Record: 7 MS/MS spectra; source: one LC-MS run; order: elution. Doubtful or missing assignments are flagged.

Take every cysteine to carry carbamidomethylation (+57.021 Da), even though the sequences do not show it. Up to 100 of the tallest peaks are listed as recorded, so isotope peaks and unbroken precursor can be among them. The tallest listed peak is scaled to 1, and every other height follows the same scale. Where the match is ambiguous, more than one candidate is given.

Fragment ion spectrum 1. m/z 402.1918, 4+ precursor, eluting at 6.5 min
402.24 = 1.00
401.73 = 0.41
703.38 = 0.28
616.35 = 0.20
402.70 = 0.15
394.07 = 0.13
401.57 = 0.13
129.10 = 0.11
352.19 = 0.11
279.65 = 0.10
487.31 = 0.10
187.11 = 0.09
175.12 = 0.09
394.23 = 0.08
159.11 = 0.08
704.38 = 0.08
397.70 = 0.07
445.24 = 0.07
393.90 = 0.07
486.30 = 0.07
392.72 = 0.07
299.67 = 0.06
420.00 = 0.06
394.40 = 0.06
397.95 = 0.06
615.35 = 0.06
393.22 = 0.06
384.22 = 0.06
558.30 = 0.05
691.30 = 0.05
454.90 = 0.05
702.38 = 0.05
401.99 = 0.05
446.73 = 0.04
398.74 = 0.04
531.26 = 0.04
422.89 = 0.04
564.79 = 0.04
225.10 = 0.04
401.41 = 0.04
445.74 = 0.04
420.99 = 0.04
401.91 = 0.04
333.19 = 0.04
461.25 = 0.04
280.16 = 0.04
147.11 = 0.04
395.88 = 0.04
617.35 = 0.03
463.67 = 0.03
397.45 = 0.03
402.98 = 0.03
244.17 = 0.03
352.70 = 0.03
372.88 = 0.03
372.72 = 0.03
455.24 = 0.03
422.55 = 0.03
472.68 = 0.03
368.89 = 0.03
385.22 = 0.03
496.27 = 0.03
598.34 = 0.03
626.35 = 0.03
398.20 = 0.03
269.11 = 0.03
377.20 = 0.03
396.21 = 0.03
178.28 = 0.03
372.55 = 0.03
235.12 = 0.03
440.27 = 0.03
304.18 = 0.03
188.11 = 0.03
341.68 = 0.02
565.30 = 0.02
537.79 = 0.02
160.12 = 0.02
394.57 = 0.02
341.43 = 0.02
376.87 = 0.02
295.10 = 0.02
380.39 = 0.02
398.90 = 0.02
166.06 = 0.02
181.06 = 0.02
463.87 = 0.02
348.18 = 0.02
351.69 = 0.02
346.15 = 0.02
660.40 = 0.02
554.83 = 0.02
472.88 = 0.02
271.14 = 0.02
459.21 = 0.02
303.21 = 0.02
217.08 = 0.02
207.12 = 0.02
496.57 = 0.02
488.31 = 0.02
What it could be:
- MHSHSHPPHPQASR: 90%
Assignments: y1 = 175.12; y3 = 333.19; y4 = 461.25; y5 = 558.30; y5²⁺ = 279.65; y6²⁺ = 348.18; y8²⁺ = 445.24; b2 = 269.11; y5-NH3²⁺ = 271.14; y5²⁺ iso1 = 280.16; y8²⁺ iso1 = 445.74

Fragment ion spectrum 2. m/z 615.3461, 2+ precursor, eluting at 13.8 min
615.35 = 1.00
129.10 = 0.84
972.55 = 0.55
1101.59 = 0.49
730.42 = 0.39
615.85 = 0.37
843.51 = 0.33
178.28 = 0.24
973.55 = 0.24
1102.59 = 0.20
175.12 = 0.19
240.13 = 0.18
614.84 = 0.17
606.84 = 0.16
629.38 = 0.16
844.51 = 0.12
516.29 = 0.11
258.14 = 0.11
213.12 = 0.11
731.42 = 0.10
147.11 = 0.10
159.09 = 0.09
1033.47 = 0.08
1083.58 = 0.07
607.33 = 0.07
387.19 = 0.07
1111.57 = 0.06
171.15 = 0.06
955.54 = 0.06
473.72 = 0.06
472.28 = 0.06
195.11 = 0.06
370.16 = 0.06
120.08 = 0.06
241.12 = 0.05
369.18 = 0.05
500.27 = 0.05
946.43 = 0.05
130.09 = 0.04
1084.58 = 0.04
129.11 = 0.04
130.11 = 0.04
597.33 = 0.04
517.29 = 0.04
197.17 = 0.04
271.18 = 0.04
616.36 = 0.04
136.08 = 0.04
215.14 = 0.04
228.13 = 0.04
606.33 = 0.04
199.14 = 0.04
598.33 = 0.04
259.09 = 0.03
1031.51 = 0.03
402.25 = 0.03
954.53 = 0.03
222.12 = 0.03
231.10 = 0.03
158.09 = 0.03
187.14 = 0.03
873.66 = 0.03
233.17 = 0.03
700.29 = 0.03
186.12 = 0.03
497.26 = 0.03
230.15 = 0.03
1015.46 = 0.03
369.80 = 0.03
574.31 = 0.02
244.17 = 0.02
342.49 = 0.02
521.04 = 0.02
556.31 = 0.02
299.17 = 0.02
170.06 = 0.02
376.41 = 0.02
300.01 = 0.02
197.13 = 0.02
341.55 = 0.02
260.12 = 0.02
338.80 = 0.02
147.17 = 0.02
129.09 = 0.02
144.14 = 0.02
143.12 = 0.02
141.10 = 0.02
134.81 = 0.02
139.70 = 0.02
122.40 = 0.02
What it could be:
- KEELTLNNIR: 99%
Assignments: y1 = 175.12; y3 = 402.25; y4 = 516.29; y5 = 629.38; y6 = 730.42; y7 = 843.51; y8 = 972.55; y9 = 1101.59; b2 = 258.14; b3 = 387.19; b4 = 500.27; y1-NH3 = 158.09; y2-NH3 = 271.18; y8-H2O = 954.53; y9-H2O = 1083.58; b2-H2O = 240.13; b2-NH3 = 241.12; b3-H2O = 369.18; b3-NH3 = 370.16; a2 = 230.15; a4 = 472.28; precursor-NH3²⁺ = 606.84; precursor²⁺ = 615.35; internal-LT-CO = 187.14; internal-LT-H2O = 197.13; internal-LT = 215.14; internal-LN = 228.13; internal-EE-CO = 231.10; internal-EE = 259.09; imm(R) = 129.11; y4 iso1 = 517.29; precursor-NH3²⁺ iso1 = 607.33; precursor²⁺ iso1 = 615.85; precursor²⁺ iso2 = 616.36; y6 iso1 = 731.42; y7 iso1 = 844.51; y8 iso1 = 973.55; y9-H2O iso1 = 1084.58; y9 iso1 = 1102.59

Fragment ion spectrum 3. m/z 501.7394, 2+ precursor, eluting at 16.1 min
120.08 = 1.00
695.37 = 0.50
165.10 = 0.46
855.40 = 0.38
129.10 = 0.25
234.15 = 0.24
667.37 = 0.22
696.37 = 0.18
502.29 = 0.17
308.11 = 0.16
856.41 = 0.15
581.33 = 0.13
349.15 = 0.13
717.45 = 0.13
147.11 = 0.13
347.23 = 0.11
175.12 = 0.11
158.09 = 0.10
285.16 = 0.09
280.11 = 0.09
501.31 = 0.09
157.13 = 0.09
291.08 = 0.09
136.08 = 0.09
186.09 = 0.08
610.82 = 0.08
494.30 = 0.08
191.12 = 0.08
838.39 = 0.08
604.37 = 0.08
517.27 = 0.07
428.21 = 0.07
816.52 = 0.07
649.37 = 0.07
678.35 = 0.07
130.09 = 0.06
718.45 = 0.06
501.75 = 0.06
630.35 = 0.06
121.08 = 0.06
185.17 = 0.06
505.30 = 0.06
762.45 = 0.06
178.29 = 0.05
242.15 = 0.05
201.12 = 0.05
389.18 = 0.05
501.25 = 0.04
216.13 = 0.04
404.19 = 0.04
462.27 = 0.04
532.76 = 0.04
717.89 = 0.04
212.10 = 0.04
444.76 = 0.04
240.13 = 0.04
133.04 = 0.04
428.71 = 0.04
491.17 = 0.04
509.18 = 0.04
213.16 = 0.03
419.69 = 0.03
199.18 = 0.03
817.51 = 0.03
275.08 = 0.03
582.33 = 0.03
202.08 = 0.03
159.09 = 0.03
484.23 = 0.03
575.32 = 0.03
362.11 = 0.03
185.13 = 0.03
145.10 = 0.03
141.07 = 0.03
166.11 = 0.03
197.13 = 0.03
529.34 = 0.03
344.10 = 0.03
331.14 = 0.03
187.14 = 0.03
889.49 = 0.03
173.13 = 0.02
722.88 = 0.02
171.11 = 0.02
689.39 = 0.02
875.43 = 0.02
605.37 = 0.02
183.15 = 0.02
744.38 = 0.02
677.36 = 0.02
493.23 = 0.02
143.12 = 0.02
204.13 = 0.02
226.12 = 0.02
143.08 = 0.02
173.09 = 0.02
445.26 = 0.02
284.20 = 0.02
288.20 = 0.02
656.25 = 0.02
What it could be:
- FCNSFLSK: 99%
Assignments: y1 = 147.11; y2 = 234.15; y3 = 347.23; y4 = 494.30; y5 = 581.33; y6 = 695.37; y7 = 855.40; y7²⁺ = 428.21; b2 = 308.11; b4 = 509.18; b5 = 656.25; y1-H2O = 129.10; y1-NH3 = 130.09; y2-H2O = 216.13; y6-H2O = 677.36; y6-NH3 = 678.35; y7-NH3²⁺ = 419.69; b4-H2O = 491.17; a2 = 280.11; precursor-NH3²⁺ = 493.23; internal-LS-CO = 173.13; internal-LS = 201.12; internal-NS = 202.08; internal-CN = 275.08; internal-NSF-H2O = 331.14; internal-CNS-H2O = 344.10; internal-NSF = 349.15; internal-CNS = 362.11; imm(F) = 120.08; imm(C(cam)) = 133.04; imm(F) iso1 = 121.08; y7²⁺ iso1 = 428.71; y5 iso1 = 582.33; y6 iso1 = 696.37; y7 iso1 = 856.41
Probable co-eluting peptide: NAVIVALSSK/2 at m/z 501.30, with b2 = 186.09; b3 = 285.16; y5 = 505.30; y6 = 604.37; y7 = 717.45; y8 = 816.52

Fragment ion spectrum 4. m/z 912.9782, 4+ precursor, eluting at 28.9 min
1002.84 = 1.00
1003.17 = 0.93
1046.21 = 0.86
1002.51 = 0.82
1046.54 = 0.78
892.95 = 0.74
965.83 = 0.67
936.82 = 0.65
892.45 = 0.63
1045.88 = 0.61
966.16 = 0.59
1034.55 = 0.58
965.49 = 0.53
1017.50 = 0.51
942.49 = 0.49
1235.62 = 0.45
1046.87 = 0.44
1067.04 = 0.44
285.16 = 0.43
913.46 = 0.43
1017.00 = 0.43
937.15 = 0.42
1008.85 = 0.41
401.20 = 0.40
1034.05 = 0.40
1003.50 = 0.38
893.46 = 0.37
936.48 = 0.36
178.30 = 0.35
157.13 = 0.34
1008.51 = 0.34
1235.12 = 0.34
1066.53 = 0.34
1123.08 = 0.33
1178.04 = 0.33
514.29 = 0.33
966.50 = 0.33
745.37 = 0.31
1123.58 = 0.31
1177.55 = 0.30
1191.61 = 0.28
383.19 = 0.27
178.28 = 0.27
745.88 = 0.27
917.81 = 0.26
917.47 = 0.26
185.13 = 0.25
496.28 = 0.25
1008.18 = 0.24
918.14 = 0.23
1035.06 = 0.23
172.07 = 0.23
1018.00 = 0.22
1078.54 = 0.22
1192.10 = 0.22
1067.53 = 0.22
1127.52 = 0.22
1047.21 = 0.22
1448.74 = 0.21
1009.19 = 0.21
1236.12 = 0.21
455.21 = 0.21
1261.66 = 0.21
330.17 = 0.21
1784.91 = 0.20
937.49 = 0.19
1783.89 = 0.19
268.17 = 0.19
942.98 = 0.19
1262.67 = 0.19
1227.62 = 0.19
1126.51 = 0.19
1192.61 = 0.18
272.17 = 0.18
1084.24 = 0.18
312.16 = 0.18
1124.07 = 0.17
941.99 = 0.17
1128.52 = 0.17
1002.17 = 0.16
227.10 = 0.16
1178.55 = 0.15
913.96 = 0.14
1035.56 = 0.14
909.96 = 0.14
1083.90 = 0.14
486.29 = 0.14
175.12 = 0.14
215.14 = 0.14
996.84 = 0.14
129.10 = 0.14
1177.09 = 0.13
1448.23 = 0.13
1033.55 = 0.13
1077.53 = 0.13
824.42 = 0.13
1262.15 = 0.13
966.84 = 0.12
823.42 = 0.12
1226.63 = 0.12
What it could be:
- ALDTLIQSGPALSHLVSQTAAQVGRPQAPMGSYQR: 99%
Assignments: y1 = 175.12; y8²⁺ = 455.21; y15²⁺ = 823.42; y19²⁺ = 1017.00; y20²⁺ = 1066.53; y21²⁺ = 1123.08; y22²⁺ = 1191.61; y23²⁺ = 1235.12; y26³⁺ = 917.47; y27³⁺ = 936.48; y28³⁺ = 965.49; y29³⁺ = 1008.18; y30³⁺ = 1045.88; b2 = 185.13; b4 = 401.20; b5 = 514.29; y23-NH3²⁺ = 1226.63; b4-H2O = 383.19; b5-H2O = 496.28; a2 = 157.13; a5 = 486.29; internal-QVG = 285.16; internal-LDT-H2O = 312.16; internal-LDT = 330.17; y27³⁺ iso1 = 936.82; y27³⁺ iso2 = 937.15; y27³⁺ iso3 = 937.49; y28³⁺ iso1 = 965.83; y28³⁺ iso2 = 966.16; y28³⁺ iso3 = 966.50; y29³⁺ iso1 = 1008.51; y29³⁺ iso2 = 1008.85; y29³⁺ iso3 = 1009.19; y19²⁺ iso1 = 1017.50; y19²⁺ iso2 = 1018.00; y30³⁺ iso1 = 1046.21; y30³⁺ iso2 = 1046.54; y30³⁺ iso3 = 1046.87; y20²⁺ iso1 = 1067.04; y20²⁺ iso2 = 1067.53; y21²⁺ iso1 = 1123.58; y21²⁺ iso2 = 1124.07; y22²⁺ iso1 = 1192.10; y22²⁺ iso2 = 1192.61; y23²⁺ iso1 = 1235.62; y23²⁺ iso2 = 1236.12

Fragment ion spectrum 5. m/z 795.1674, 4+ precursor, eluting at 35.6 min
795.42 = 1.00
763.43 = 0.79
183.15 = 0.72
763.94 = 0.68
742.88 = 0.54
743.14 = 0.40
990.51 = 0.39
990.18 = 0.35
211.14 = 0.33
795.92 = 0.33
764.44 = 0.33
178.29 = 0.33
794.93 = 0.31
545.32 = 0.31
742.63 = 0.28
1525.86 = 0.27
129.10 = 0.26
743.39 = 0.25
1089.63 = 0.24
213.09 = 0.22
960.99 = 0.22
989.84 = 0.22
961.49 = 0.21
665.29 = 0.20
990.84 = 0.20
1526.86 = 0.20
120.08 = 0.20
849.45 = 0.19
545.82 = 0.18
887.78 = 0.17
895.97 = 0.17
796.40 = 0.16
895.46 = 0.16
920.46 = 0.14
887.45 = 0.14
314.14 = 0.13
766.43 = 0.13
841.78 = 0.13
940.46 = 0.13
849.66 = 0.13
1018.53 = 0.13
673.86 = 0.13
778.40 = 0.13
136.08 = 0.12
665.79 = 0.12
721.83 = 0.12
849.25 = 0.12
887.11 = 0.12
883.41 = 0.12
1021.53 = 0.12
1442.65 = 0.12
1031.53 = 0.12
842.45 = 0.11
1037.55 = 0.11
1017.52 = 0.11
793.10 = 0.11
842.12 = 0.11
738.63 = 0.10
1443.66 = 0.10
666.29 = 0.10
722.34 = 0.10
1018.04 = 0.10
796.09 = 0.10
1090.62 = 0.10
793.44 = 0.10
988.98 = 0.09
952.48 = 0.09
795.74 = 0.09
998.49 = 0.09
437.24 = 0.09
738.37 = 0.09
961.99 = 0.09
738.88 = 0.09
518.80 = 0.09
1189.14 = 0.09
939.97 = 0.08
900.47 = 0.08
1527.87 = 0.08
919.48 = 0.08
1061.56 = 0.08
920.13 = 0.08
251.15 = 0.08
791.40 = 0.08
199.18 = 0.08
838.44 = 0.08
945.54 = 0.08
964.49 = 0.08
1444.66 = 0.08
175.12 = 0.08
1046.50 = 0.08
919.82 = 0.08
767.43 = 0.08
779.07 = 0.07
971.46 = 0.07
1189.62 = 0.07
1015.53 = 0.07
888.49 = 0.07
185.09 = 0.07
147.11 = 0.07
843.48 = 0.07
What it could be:
- PLPDTMFCAQQIHIPPELPDILKQFTK: 90%
Assignments: y1 = 147.11; y9 = 1089.63; y9²⁺ = 545.32; y13 = 1525.86; y13²⁺ = 763.43; y21³⁺ = 841.78; y25³⁺ = 989.84; y25⁴⁺ = 742.63; b2 = 211.14; y1-H2O = 129.10; a2 = 183.15; internal-PDT = 314.14; internal-IPPE = 437.24; imm(F) = 120.08; y9²⁺ iso1 = 545.82; y25⁴⁺ iso1 = 742.88; y25⁴⁺ iso2 = 743.14; y25⁴⁺ iso3 = 743.39; y13²⁺ iso1 = 763.94; y13²⁺ iso2 = 764.44; y21³⁺ iso1 = 842.12; y21³⁺ iso2 = 842.45; y25³⁺ iso1 = 990.18; y25³⁺ iso2 = 990.51; y25³⁺ iso3 = 990.84; y9 iso1 = 1090.62; y13 iso1 = 1526.86; y13 iso2 = 1527.87

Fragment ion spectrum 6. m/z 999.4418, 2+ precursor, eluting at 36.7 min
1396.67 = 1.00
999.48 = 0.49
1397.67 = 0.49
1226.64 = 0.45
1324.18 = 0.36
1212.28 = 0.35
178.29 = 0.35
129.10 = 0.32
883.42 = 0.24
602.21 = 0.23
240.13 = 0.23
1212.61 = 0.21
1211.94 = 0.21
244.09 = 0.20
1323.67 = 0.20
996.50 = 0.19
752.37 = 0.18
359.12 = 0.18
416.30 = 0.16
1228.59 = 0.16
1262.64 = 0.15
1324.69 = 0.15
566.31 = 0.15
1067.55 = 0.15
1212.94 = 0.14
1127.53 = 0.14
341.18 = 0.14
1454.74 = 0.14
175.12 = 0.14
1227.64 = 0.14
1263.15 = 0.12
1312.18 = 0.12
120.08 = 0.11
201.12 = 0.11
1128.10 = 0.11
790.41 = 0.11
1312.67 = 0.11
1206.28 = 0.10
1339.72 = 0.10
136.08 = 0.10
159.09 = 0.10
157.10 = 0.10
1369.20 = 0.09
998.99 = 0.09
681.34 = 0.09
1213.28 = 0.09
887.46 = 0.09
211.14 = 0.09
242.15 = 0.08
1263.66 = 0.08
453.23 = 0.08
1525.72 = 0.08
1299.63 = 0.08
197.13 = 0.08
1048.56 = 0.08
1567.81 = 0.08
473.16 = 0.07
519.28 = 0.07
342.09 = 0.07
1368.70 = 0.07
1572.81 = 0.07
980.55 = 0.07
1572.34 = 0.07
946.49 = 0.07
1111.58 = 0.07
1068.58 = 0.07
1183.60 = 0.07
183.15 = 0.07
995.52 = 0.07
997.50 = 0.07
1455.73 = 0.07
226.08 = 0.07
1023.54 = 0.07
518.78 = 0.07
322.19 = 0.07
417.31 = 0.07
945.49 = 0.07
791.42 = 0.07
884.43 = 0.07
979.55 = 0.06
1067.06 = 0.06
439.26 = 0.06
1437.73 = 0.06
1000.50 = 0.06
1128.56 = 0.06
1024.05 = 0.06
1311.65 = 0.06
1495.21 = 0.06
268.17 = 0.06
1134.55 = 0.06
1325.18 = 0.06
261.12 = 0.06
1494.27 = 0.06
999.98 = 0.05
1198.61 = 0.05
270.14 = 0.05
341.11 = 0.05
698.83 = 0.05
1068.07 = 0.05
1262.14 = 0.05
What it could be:
- DQDNEPATMLMADLMFR: 99%
Assignments: y1 = 175.12; y2 = 322.19; y3 = 453.23; y4 = 566.31; y5 = 681.34; y6 = 752.37; y7 = 883.42; y8 = 996.50; y9 = 1127.53; y10 = 1228.59; y11 = 1299.63; y12 = 1396.67; y12²⁺ = 698.83; y13 = 1525.72; b2 = 244.09; b3 = 359.12; b4 = 473.16; b5 = 602.21; b2-H2O = 226.08; b3-H2O = 341.11; b3-NH3 = 342.09; internal-PAT = 270.14; imm(F) = 120.08; y7 iso1 = 884.43; y8 iso1 = 997.50; y12 iso1 = 1397.67

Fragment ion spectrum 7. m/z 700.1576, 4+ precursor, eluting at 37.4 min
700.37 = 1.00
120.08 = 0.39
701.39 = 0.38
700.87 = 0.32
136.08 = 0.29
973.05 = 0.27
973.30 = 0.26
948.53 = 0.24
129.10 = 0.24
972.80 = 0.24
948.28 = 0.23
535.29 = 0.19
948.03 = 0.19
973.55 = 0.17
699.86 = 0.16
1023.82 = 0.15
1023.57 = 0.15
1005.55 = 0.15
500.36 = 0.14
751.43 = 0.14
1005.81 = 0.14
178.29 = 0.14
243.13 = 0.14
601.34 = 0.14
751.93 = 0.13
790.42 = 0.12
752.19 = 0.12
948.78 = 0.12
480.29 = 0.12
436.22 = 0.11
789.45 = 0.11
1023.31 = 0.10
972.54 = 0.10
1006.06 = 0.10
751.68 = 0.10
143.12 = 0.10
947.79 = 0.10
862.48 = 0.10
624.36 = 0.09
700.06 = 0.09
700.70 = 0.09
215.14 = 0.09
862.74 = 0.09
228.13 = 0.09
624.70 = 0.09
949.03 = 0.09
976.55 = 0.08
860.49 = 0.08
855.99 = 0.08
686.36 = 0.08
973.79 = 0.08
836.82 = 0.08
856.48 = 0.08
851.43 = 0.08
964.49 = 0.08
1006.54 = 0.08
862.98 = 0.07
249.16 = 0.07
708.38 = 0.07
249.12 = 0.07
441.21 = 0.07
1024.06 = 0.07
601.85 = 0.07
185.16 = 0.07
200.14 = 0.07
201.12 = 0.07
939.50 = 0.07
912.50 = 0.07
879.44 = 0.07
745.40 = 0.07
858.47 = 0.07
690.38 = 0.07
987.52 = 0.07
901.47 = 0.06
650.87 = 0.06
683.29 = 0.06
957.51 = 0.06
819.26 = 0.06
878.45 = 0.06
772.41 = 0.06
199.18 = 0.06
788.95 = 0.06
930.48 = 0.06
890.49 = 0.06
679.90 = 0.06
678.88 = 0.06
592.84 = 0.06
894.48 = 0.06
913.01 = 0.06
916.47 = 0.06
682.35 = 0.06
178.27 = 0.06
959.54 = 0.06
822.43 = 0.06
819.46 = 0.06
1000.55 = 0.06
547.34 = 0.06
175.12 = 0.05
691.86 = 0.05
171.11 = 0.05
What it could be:
- ELLPVKKFEAEILEAISSNSVVIIR: 60%
Assignments: y1 = 175.12; y4 = 500.36; b2 = 243.13; b15²⁺ = 855.99; a2 = 215.14; imm(F) = 120.08; b15²⁺ iso1 = 856.48

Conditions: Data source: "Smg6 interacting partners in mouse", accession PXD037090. The specimen is from Mus musculus. The sample: material: chromatoid body from testis; genotype: control (Smg6 floxed, Ngn3-Cre negative); extract: DDX4 immunoprecipitation (chromatoid body isolation). Proteins were proteolysed with trypsin. MS instrument: LTQ Orbitrap Elite | fragmentation: HCD.